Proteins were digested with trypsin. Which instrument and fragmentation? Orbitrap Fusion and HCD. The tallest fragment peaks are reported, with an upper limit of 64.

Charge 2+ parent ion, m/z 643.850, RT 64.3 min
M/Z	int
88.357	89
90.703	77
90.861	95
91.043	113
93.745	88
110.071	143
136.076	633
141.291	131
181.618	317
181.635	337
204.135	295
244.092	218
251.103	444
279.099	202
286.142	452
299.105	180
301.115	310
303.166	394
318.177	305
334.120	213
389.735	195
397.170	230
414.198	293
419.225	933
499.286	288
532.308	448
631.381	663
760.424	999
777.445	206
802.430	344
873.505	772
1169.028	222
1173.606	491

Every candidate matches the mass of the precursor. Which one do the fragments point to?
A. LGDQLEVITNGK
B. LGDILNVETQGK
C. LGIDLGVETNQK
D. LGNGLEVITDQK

LGDQLEVITNGK, option A. b and y ions that find a matching peak: 10 for A, 3 for B, 1 for C and 1 for D.

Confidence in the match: 0.99
Interpreted peaks: y2 204.135, internal DQ 244.092, b3 286.142, internal GDQ 301.115, y3 318.177, b4-NH3 397.170, b4 414.198, y4 419.225, y5 532.308, y6 631.381, y7 760.424, y8 873.505, y11 1173.606